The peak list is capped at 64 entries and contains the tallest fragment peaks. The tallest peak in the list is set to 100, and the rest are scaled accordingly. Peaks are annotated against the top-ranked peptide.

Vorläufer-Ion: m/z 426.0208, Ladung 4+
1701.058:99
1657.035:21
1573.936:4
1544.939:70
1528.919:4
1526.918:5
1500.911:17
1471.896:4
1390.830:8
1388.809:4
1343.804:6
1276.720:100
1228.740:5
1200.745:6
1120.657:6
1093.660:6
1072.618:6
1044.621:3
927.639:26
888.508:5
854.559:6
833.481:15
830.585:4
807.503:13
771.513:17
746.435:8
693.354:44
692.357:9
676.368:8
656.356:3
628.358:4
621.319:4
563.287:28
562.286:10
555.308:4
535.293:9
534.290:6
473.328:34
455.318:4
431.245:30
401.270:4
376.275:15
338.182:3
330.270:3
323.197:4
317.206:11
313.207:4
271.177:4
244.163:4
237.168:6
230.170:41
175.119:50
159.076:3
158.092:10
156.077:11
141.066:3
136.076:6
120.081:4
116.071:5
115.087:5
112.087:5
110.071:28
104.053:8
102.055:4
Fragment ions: p+ = 1701.06; whole tag = 230.17; y2+ = 473.33; y4+ = 927.64; y1+ = 376.28; a7+ = 1200.75; y2++ = 237.17; R-NH3 immonium = 112.09; b7+ = 1228.74; y3+ = 830.59; y2-H2O+ = 455.32; E immonium = 102.06; b3-NH3+ = 555.31; b4-NH3+ = 656.36
Hits:
  (+229.16)-REGTTPK(+229.16)PK(+229.16) (confidence 0.80)

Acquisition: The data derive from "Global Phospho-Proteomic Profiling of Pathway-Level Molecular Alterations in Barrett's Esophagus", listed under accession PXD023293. The sample under study is from Homo sapiens. Sample conditions: material: esophageal biopsy; multiplexed: Barrett's esophagus, paired adjacent normal and non-Barrett's control biopsies. Proteins were digested with trypsin. Instrument | Q Exactive HF-X. Multiply charged fragments may be listed at their singly charged m/z, since the data were charge-deconvoluted.